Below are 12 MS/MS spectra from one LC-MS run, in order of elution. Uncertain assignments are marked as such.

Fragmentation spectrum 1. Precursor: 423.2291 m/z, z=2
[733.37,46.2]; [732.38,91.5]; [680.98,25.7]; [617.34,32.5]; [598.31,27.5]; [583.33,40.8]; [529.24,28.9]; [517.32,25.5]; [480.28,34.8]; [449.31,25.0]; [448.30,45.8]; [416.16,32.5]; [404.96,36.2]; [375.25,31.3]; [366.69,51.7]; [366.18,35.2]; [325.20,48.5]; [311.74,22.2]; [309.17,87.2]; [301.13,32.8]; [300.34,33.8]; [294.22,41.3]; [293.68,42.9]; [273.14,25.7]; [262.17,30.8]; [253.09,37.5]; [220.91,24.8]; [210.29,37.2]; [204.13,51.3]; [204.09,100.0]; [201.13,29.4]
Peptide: IDHYLGK [very likely]
PTMs: none
From protein: Glucose-6-phosphate 1-dehydrogenase (G6PD, P11413)
Measured neutral mass: 844.444 Da
Annotation: 732.38 y6 | 309.17 y5^2 | 366.69 y6^2 | 204.13 y2 | 366.18 b3 | 480.28 y4 | 617.34 y5 | 201.13 a2 | 529.24 b4

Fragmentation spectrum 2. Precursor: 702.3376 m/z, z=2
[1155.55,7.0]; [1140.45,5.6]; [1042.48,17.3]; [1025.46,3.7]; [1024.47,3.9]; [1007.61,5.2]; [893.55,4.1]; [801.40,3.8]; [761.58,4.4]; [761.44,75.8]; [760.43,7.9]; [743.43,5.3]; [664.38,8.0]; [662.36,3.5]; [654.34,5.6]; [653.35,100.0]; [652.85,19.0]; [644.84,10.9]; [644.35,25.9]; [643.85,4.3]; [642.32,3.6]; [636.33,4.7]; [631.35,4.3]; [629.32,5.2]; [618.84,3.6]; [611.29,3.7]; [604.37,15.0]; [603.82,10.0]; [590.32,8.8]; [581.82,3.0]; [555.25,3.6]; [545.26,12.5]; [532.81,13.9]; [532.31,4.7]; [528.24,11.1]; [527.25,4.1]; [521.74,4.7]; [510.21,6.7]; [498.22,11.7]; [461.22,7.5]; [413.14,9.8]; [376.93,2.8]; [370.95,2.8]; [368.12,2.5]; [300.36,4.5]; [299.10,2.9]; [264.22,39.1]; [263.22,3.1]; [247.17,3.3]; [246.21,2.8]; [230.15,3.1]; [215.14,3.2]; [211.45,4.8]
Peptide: unknown
Measured neutral mass: 1402.661 Da

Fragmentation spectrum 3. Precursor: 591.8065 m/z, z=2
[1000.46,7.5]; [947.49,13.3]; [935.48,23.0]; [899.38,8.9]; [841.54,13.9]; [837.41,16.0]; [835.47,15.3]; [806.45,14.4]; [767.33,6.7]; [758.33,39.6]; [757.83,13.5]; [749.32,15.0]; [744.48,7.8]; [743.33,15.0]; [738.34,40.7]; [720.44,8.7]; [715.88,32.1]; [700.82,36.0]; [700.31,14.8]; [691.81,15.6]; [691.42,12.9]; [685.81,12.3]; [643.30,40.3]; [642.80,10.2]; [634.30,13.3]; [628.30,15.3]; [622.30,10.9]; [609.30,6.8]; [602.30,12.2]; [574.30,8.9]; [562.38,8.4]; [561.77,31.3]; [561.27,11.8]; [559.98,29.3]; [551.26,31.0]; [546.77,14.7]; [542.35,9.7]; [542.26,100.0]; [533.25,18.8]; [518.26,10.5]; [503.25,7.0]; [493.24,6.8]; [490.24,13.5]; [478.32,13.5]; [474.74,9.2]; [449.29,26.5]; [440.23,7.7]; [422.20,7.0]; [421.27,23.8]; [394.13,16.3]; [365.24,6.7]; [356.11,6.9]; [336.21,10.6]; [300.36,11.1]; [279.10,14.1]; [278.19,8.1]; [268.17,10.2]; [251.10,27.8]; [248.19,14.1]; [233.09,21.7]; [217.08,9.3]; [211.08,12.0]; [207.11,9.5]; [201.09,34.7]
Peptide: no reliable match
Measured neutral mass: 1181.598 Da

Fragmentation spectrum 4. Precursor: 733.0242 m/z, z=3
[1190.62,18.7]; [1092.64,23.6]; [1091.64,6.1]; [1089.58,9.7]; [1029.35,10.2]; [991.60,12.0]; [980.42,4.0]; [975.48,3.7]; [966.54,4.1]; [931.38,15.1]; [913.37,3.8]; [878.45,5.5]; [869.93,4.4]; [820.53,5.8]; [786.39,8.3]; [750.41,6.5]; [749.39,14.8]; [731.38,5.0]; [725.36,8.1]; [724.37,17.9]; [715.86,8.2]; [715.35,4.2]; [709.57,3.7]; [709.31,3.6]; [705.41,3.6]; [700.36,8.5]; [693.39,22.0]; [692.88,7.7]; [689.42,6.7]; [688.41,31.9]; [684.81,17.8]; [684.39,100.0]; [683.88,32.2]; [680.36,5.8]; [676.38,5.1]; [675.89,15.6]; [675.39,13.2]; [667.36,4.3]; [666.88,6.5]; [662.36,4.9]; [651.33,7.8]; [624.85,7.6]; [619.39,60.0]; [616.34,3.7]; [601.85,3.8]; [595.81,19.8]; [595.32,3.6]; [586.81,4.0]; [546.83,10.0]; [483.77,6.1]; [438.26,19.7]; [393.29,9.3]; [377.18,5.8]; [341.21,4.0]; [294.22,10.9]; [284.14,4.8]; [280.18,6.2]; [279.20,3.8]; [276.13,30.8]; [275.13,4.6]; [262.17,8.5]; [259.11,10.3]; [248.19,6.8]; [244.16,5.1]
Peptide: no confident match
Measured neutral mass: 2196.051 Da

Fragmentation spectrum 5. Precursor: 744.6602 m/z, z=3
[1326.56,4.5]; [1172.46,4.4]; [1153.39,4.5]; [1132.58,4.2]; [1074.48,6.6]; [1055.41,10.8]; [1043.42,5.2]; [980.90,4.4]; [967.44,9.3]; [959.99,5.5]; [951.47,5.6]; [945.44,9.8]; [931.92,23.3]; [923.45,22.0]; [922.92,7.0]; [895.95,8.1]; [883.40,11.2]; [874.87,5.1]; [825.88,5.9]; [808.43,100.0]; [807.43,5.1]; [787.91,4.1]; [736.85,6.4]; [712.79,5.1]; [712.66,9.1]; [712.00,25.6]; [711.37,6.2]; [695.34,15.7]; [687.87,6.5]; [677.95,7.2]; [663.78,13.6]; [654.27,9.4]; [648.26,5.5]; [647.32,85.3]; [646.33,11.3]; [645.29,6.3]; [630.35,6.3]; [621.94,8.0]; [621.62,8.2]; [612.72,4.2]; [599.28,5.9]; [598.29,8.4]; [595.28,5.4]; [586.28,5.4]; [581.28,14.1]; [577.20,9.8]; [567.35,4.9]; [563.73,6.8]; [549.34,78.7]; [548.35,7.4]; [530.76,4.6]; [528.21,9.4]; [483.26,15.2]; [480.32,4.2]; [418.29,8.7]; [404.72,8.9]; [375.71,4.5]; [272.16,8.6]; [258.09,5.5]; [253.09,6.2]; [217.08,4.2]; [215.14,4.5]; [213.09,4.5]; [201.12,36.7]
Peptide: none found
Measured neutral mass: 2230.959 Da

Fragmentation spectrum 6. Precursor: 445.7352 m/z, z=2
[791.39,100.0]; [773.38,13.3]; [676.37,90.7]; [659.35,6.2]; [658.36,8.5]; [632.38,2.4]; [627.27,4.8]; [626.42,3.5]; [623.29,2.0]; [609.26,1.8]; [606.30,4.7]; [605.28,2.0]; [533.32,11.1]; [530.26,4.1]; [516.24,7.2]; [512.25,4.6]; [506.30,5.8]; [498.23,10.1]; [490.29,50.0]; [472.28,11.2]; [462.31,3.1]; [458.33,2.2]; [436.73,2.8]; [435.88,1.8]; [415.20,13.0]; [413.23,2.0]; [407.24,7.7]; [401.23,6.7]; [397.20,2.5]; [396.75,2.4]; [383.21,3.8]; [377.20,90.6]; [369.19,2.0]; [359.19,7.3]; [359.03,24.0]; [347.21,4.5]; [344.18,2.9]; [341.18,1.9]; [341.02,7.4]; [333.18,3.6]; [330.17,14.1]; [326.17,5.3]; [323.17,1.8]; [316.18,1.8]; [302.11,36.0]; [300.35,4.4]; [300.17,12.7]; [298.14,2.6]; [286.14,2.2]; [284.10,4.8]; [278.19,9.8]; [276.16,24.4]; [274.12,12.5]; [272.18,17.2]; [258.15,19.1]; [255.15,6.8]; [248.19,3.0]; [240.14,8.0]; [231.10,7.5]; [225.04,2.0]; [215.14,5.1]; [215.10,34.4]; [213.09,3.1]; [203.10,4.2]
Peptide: VDWLTEK [very likely]
PTMs: none
Measured neutral mass: 889.456 Da
Annotation: 791.39 y6 | 676.37 y5 | 377.20 y3 | 490.29 y4 | 302.11 internal DW | 215.10 b2 | 276.16 y2 | 258.15 y2-H2O | 272.18 internal WL-CO | 330.17 y5-NH3^2 | 773.38 y6-H2O | 415.20 internal DWL | 300.17 internal WL | 274.12 internal DW-CO | 472.28 y4-H2O | 658.36 y5-H2O | 231.10 internal TE | 359.19 y3-H2O | 516.24 internal DWLT | 326.17 internal LTE-H2O | 215.14 internal LT | 203.10 internal TE-CO | 530.26 internal WLTE | 213.09 internal TE-H2O | 344.18 internal LTE | 436.73 precursor-H2O^2

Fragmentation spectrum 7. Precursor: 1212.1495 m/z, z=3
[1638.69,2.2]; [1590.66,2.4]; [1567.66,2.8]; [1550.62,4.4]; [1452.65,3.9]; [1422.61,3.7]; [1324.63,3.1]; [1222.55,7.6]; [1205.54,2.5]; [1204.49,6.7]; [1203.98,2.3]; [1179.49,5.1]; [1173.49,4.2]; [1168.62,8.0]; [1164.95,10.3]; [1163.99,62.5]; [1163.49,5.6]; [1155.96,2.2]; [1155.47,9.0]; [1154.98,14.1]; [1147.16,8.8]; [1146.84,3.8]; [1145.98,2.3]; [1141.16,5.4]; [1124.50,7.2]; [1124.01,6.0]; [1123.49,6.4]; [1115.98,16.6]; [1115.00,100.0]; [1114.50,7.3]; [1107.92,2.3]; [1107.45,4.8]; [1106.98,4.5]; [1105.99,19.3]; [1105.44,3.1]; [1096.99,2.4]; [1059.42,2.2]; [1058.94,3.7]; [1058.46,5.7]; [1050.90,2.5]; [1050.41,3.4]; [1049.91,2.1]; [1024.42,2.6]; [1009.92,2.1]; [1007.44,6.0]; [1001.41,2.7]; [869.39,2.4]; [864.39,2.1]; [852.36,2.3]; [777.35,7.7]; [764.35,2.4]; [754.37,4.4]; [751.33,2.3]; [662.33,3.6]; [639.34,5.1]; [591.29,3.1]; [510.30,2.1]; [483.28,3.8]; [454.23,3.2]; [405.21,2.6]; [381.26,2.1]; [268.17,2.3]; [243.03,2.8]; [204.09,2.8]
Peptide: RRS(+79.97)TGVSFWTQDSDENEQEQQS(+79.97)DTEEGSNK [long shot]; alternatively RRSTGVS(+79.97)FWTQDSDENEQEQQS(+79.97)DTEEGSNK [long shot]; alternatively RRST(+79.97)GVSFWTQDSDENEQEQQS(+79.97)DTEEGSNK [long shot]; alternatively RRSTGVSFWT(+79.97)QDSDENEQEQQS(+79.97)DTEEGSNK [long shot]
The peaks do not settle the modification site.
Measured neutral mass: 3633.427 Da
Annotation (top candidate): 1204.49 y11-H3PO4 | 1179.49 precursor-H3PO4^3 | 483.28 b4-H3PO4 | 405.21 y4 | 1590.66 y14-H3PO4 | 764.35 y7 | 852.36 b14^2 | 751.33 b12^2

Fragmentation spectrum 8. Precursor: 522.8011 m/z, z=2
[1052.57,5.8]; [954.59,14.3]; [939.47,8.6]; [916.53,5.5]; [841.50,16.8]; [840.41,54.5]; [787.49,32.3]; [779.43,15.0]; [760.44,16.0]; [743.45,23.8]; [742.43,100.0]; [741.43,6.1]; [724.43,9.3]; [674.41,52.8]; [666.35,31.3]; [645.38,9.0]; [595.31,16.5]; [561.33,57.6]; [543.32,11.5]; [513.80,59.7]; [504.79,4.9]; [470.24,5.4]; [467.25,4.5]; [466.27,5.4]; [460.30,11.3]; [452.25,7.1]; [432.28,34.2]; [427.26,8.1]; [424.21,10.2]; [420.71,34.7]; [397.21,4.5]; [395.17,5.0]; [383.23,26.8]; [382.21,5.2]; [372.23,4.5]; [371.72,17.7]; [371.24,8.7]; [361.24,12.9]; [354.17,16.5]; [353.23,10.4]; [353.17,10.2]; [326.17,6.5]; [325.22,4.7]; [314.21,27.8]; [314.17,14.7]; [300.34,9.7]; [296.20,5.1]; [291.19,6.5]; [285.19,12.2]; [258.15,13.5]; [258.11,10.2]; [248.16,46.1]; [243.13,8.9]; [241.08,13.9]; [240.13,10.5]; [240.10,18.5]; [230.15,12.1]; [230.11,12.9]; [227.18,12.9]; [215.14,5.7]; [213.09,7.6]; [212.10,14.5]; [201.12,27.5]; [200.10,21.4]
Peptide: QELLEALTK [near certain]
PTMs: none
From protein: X-ray repair cross-complementing protein 6 (XRCC6, P12956)
Measured neutral mass: 1043.588 Da
Annotation: 513.80 precursor-H2O^2 | 561.33 y5 | 674.41 y6 | 248.16 y2 | 432.28 y4 | 787.49 y7 | 666.35 b6-H2O | 240.10 b2-H2O | 354.17 b3-NH3 | 595.31 b5-H2O | 779.43 b7-H2O | 314.17 internal LEA | 241.08 b2-NH3 | 361.24 y3 | 230.11 a2 | 227.18 internal LL | 230.15 y2-H2O | 543.32 y5-H2O | 258.11 b2 | 243.13 internal EL | 427.26 internal LLEA | 215.14 internal LT | 916.53 y8 | 466.27 b4-H2O | 467.25 b4-NH3

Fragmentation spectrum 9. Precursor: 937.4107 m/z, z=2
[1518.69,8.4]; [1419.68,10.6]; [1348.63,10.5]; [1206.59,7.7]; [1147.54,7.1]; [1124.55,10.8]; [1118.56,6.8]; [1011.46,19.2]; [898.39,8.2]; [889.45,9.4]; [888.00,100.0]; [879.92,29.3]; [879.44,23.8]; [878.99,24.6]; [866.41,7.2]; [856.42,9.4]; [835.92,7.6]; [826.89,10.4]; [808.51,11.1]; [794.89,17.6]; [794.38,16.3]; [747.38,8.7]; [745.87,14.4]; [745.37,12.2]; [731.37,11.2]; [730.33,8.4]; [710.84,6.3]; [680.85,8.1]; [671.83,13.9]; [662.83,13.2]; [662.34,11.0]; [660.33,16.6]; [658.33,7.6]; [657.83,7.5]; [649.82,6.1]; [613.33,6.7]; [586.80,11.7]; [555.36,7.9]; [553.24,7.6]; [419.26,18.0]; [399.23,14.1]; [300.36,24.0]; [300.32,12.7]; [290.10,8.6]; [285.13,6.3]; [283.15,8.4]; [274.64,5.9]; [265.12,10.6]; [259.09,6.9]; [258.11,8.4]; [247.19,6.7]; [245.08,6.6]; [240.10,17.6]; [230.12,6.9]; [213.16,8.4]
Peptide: S(+79.97)TSVASHILNGSSHFYS [toss-up]; alternatively STS(+79.97)VASHILNGSSHFYS [long shot]
The peaks do not settle the modification site.
From protein: Isoform 2 of Serine/threonine-protein kinase TAO2 (TAOK2, Q9UL54-2)
Measured neutral mass: 1872.807 Da
Annotation (top candidate): 1011.46 y9 | 794.89 y15-NH3^2 | 794.38 y15-H2O^2 | 1124.55 y10 | 1419.68 y13 | 1348.63 y12 | 258.11 b3-H3PO4 | 898.39 y8 | 680.85 b14-H3PO4^2 | 835.92 b16-H3PO4^2 | 553.24 y4 | 1147.54 b11

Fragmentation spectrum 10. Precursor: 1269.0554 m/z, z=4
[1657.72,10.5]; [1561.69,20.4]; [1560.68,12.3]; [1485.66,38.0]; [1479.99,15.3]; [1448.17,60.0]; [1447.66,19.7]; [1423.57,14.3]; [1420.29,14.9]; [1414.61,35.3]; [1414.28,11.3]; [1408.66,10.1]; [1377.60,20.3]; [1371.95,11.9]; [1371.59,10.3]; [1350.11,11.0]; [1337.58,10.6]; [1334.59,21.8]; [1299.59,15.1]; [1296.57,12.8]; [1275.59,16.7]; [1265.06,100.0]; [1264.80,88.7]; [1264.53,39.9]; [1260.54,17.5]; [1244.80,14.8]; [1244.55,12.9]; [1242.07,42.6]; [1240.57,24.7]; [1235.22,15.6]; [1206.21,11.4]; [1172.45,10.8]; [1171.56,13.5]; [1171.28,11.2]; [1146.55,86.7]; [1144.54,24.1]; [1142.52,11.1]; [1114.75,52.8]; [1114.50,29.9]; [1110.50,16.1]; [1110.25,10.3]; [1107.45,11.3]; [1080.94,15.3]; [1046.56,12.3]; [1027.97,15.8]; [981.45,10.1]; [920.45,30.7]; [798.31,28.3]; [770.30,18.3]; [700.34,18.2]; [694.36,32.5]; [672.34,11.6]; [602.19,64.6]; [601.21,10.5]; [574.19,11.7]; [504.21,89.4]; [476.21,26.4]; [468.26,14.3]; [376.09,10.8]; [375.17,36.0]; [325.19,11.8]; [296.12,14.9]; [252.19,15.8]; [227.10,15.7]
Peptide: no peptide assigned
Measured neutral mass: 5072.192 Da

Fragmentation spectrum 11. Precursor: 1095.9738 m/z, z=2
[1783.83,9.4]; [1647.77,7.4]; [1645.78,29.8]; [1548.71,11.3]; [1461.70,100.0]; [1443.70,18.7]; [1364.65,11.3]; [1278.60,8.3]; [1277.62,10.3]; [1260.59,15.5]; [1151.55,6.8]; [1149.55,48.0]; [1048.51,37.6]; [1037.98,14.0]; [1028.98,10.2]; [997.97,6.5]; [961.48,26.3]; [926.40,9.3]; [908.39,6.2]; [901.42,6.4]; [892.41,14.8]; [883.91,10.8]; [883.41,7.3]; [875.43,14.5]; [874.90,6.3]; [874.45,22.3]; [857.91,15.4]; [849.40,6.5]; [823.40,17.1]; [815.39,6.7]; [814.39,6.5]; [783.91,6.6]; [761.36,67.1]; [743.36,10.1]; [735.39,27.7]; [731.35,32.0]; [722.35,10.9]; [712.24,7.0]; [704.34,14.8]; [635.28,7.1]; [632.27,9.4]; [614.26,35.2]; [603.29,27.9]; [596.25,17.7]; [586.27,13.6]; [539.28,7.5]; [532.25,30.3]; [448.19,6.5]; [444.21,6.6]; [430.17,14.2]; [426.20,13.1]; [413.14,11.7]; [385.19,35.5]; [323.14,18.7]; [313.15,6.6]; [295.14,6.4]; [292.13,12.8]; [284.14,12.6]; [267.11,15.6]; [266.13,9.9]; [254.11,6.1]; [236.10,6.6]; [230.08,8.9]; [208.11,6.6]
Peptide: no reliable match
Measured neutral mass: 2189.933 Da

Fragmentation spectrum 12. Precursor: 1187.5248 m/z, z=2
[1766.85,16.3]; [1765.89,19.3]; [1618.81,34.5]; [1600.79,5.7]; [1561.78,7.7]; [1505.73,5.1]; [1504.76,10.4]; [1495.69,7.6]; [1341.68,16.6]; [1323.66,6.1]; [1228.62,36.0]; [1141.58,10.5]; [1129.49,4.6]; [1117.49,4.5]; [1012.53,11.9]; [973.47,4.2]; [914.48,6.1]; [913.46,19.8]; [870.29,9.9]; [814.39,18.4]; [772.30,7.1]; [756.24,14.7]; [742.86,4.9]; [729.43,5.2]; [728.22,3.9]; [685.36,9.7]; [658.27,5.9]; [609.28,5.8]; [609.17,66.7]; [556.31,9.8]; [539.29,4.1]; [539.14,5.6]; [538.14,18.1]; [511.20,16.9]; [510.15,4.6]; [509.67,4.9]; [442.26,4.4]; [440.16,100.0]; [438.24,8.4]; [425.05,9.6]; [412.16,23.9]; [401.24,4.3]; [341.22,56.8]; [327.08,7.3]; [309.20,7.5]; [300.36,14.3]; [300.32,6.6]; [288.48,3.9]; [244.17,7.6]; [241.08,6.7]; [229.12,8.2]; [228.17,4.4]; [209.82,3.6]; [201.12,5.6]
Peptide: no peptide assigned
Measured neutral mass: 2373.035 Da

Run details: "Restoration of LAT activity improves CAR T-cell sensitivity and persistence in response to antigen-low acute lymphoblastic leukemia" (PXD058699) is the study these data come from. The material is from Homo sapiens. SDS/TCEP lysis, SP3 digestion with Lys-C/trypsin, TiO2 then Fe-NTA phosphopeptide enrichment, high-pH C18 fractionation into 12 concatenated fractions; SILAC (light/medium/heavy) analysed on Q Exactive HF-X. Sample details: strain: Jurkat (CD22BBz CAR clone) co-incubated with NALM6; material: cells; time: 15 min co-incubation; extract: phosphopeptides (TiO2 and Fe-NTA enrichment); fraction: high pH fraction 6. The proteins had been digested by trypsin. The instrument was Q Exactive HF-X, and the fragmentation method was HCD.